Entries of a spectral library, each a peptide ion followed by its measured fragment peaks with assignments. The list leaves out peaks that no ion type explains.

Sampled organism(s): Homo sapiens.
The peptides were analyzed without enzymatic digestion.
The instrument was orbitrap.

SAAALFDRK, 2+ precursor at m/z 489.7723
[84.081,509] imm. K-NH3; [86.097,979] imm. L/I; [120.081,355] imm. F; [129.103,999] y1-H2O;
[131.082,276] a2; [147.113,886] y1; [159.076,503] b2; [301.151,142] b4;
[303.214,128] y2; [565.310,324] y4; [678.395,264] y5; [749.435,257] y6;
[820.463,413] y7
Confidence: 0.99

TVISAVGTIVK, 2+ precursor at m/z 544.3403
[86.097,404] imm. L/I; [147.114,33] y1; [173.129,999] a2; [183.113,17] b2-H2O;
[197.129,67] int(TI-H2O); [201.124,604] b2; [215.139,243] int(TI); [246.181,37] y2;
[254.149,46] int(ISA-H2O); [272.160,30] int(ISA); [314.206,29] b3; [359.265,34] y3;
[460.312,30] y4; [517.335,148] y5; [610.359,22] b7-H2O; [616.403,146] y6;
[687.440,201] y7; [756.462,21] y8-H2O; [774.473,598] y8; [869.549,46] y9-H2O;
[887.557,710] y9
Confidence: 0.99

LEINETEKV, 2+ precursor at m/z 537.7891
[84.044,27] imm. E-H2O; [84.081,64] imm. K-NH3; [86.097,999] imm. L/I; [87.056,88] imm. N;
[102.056,79] imm. E; [118.087,57] y1; [203.103,31] int(ET-CO); [213.087,41] int(ET-H2O);
[215.140,637] a2; [226.081,15] int(NE-H2O); [228.135,43] int(IN); [231.098,15] int(ET);
[240.135,73] int(EK-H2O); [243.135,618] b2; [244.094,75] int(NE); [246.182,144] y2;
[258.146,13] int(EK); [327.130,38] int(NET-H2O); [339.166,23] int(EIN-H2O); [345.141,13] int(NET);
[356.218,20] b3; [357.177,33] int(EIN); [375.227,55] y3; [474.182,52] int(NETE);
[476.274,97] y4; [605.315,48] y5; [702.330,37] y6-NH3; [719.358,306] y6;
[814.427,52] y7-H2O; [832.442,617] y7; [943.474,82] y8-H2O; [961.486,223] y8
Confidence: 0.99

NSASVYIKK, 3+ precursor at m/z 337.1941
[72.082,859] imm. V; [74.061,133] y1++; [84.081,393] imm. K-NH3; [86.097,351] imm. L/I;
[87.056,680] a1; [129.103,733] y1-H2O; [130.087,92] y1-NH3; [136.076,510] imm. Y;
[147.113,219] y1; [275.208,383] y2; [276.182,190] y4++; [350.169,133] int(SVY);
[388.292,245] y3; [551.357,948] y4; [650.422,402] y5; [737.455,999] y6;
[808.489,106] y7
Confidence: 0.99

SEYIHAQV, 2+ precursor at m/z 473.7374
[72.081,212] imm. V; [84.045,61] imm. E-H2O; [86.097,125] imm. L/I; [101.072,51] imm. Q;
[102.056,51] imm. E; [110.072,180] imm. H; [118.087,130] y1; [136.076,261] imm. Y;
[189.087,999] a2; [199.072,20] b2-H2O; [200.103,60] int(AQ); [209.104,219] int(HA);
[217.082,593] b2; [228.136,37] y2-H2O; [229.120,39] y2-NH3; [246.144,19] y2;
[251.150,106] int(IH); [300.156,20] y3-NH3; [317.184,19] y3; [322.188,61] int(IHA);
[337.163,94] int(HAQ); [380.148,45] b3; [414.214,401] int(YIH); [436.229,37] y4-H2O;
[437.215,83] y4-NH3; [450.246,29] int(IHAQ); [454.241,292] y4; [485.252,242] int(YIHA);
[567.331,96] y5; [630.286,38] b5; [701.327,49] b6; [713.366,76] y6-NH3;
[730.388,373] y6
Confidence: 0.99